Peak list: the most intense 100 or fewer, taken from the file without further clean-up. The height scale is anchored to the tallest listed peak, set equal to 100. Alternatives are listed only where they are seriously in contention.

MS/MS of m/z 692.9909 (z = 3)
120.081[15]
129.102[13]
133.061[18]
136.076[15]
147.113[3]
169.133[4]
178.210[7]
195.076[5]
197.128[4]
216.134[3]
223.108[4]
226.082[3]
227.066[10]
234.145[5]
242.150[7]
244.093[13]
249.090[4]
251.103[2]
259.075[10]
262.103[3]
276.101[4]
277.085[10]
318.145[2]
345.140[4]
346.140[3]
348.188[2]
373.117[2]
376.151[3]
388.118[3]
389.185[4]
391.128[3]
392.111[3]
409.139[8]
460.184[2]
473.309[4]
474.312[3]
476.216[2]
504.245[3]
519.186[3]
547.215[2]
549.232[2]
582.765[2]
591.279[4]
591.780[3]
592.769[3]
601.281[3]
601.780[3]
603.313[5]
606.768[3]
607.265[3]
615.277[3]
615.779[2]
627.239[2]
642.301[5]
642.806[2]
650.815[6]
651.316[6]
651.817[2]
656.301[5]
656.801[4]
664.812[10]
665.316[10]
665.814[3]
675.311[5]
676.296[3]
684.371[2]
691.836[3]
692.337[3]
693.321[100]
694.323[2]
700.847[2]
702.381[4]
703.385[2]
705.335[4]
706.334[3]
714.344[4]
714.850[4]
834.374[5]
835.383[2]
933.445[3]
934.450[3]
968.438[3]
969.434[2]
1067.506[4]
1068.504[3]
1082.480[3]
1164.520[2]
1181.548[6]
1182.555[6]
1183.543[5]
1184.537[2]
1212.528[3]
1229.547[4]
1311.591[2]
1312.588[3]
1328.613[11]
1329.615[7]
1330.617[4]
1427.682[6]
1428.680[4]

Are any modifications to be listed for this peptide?
Yes, list oxidation on M15.

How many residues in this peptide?
It contains 17 residues.

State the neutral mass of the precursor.
By the relation M = (m/z − 1.00728) × 3, M is 2075.951 Da.

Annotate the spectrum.
133.061: y1; 262.103: y2; 409.139: y3; 197.128: b2; 603.313: b5; 702.381: b6; 1067.506: b9; 1181.548: b10; 591.279: b10++; 1328.613: b11; 664.812: b11++; 1427.682: b12; 714.344: b12++; 244.093: y2-H2O; 345.140: y3-CH4SO; 391.128: y3-H2O; 392.111: y3-NH3; 519.186: y4-H2O; 684.371: b6-H2O; 1164.520: b10-NH3; 582.765: b10-NH3++; 1311.591: b11-NH3; 656.301: b11-NH3++; 705.335: b12-H2O++; 169.133: a2; 223.108: int(SY-CO); 242.150: int(LQ); 249.090: int(M(ox)E-CO); 251.103: int(SY); 259.075: int(M(ox)E-H2O); 276.101: int(QM(ox)); 277.085: int(M(ox)E); 376.151: int(PYD); 389.185: int(LQM(ox)); 476.216: int(DNFV); 504.245: int(PYDK); 120.081: imm F; 136.076: imm Y; 591.780: b10++ 13C; 656.801: b11-NH3++ 13C; 665.316: b11++ 13C; 665.814: b11++ 13C2; 703.385: b6 13C; 714.850: b12++ 13C; 1068.504: b9 13C; 1182.555: b10 13C; 1183.543: b10 13C2; 1184.537: b10 13C3; 1312.588: b11-NH3 13C; 1329.615: b11 13C; 1330.617: b11 13C2; 1428.680: b12 13C

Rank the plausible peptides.
VPYDKVSYDNFVLQM(ox)EN - confident